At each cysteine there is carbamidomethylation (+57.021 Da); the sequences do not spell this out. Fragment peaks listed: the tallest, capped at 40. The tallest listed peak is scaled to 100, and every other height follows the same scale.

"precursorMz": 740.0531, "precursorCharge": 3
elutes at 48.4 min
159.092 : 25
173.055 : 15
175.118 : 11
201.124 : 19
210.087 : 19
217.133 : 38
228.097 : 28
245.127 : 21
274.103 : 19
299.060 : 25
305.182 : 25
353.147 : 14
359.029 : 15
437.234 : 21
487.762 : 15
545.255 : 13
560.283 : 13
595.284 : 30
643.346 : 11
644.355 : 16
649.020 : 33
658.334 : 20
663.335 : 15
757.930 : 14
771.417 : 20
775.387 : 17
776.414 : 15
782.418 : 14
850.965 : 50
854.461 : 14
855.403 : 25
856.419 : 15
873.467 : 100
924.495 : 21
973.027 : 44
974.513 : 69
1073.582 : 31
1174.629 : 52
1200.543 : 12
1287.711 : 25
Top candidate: N[+0.9840]GTPFWNLLTVTPIKDDTGK - 98%
PTMs: deamidation on N1; Chemical formula: C101H156N24O32; Calculated mass: 2217.1317 Da; Mass error: +2.6 ppm; Bond coverage: 13 of 19; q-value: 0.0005; Order not fixed by the main ion series: N1-G2, N7-L8, K15-D17, T18-K20
Annotated peaks:
- y8+, 873.467
- y9+, 974.513
- y11+, 1174.629
- y15++, 850.965
- y17++, 973.027
- int PF-CO, 217.133
- y17+++, 649.020
- y10+, 1073.582
- y12+, 1287.711
- y3+, 305.182
- imm(W), 159.092
- y16++, 924.495
- y8++, 437.234
- int PF, 245.127
- int PFWNLL, 771.417
- int PFWNL, 658.334
- b3+, 274.103
- int TV, 201.124
- y12++, 644.355
- y6+, 663.335
- y9++, 487.762
- y7+, 776.414
- b2+, 173.055
- y14++, 757.930
- b4-H2O+, 353.147

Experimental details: Organism: Nicotiana benthamiana. Sample details: material: leaf; treatment: biotin labelling; time: 2 h; extract: streptavidin enrichment of biotinylated proteins. Digestion was done with trypsin. MS/MS on Q Exactive, fragmentation by HCD.